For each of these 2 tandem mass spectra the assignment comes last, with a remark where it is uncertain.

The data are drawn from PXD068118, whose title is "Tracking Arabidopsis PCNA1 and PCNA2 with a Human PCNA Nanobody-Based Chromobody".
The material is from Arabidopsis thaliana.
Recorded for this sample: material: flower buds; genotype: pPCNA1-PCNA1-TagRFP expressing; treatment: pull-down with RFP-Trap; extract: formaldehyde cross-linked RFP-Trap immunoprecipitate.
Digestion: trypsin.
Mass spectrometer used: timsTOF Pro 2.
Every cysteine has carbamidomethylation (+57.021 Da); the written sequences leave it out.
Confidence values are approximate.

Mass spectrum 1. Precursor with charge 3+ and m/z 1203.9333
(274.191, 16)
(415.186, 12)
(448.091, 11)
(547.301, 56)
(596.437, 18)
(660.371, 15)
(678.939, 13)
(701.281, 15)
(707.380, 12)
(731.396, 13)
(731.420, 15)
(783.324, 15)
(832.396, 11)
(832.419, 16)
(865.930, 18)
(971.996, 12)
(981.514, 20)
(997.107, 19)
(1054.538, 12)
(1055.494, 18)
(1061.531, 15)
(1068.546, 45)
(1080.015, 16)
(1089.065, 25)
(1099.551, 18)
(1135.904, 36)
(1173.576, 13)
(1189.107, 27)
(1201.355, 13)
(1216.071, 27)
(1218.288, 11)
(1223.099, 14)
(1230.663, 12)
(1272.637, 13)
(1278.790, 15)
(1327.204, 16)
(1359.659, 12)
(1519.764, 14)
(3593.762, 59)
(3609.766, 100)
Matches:
  ESEGGLFKPTDTLTLTCTVSGFSLSSYTVAWVR (tentative)
Annotation: 274.191: y2 | 731.420: y6 | 981.514: y8 | 1068.546: y9 | 3609.766: p

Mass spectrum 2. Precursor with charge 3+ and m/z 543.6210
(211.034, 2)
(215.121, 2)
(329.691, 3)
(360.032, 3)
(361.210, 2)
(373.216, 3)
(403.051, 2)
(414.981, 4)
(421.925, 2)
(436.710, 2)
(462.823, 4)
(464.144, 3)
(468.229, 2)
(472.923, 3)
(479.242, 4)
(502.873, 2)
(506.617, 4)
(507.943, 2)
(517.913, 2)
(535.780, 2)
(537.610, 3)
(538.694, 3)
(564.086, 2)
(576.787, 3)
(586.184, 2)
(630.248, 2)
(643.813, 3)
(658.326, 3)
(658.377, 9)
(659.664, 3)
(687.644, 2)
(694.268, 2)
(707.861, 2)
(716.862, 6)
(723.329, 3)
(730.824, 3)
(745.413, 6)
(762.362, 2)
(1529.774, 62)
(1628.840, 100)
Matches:
  VPVKTEDDSPTVDVK (fairly confident)
Annotation: 329.691: y6²⁺ | 361.210: y3 | 537.610: p-H2O³⁺ | 658.326: y12-H2O²⁺ | 658.377: y6 | 707.861: y13-H2O²⁺ | 716.862: y13²⁺ | 745.413: y7 | 1529.774: y14 | 1628.840: p